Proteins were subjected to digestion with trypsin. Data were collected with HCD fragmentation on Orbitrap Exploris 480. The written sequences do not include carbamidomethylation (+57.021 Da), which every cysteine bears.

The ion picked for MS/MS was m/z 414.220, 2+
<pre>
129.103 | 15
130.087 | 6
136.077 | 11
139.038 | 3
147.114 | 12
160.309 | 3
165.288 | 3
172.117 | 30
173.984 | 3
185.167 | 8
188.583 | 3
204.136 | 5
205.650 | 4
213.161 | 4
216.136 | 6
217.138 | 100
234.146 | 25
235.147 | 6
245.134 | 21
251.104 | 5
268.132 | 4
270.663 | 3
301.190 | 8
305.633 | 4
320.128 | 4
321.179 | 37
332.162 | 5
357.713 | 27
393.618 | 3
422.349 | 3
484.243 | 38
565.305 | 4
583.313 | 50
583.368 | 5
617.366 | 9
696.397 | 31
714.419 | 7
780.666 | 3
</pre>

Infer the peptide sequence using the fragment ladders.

The precursor sits at m/z 414.220 with charge 2+, so the neutral mass is 826.425 Da.

In the y series, reading runs from the C-terminus and begins at water plus a proton (19.018):
y1 147.114: +128.096 = K
y2 234.146: +87.032 = S
y3 321.179: +87.033 = S
y4 484.243: +163.064 = Y
y5 583.313: +99.070 = V
y6 696.397: +113.084 = L/I
From the final y ion to the whole peptide (MH+): 131.04 = M

The assignment is MLVYSSK, and calculation gives its mass as 826.426 Da. Caveat: nothing in these steps tells L from I.

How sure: high, 99%
Assignments: y1-H2O = 129.103, y1-NH3 = 130.087, immonium Y = 136.077, y1 = 147.114, LV-CO internal = 185.167, LV internal = 213.161, y2-H2O = 216.136, a2 = 217.138, y2 = 234.146, y2 isotope = 235.147, b2 = 245.134, YS internal = 251.104, y3 = 321.179, y4 = 484.243, y5-H2O = 565.305, y5 = 583.313, y6 = 696.397